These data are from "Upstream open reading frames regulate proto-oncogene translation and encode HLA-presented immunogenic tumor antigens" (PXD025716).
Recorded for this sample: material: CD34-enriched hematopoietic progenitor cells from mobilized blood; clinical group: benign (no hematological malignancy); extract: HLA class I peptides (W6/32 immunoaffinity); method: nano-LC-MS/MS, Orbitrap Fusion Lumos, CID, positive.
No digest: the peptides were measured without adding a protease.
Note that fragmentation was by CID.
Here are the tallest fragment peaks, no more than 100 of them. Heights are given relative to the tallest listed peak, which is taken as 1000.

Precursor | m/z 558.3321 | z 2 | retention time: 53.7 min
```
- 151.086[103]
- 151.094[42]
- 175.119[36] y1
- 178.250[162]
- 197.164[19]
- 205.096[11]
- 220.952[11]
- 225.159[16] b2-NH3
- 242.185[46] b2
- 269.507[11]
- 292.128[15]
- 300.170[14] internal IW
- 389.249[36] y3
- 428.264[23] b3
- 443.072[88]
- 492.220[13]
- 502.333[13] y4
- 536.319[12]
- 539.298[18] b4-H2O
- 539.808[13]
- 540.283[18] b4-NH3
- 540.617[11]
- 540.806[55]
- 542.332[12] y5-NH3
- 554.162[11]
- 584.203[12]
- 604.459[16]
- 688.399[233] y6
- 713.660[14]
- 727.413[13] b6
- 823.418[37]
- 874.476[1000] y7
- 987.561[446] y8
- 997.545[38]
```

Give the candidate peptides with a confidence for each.
KIWEGLTLR
Match probability: 99%
Competing matches: n/a

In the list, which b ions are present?
b2, b3 and b6.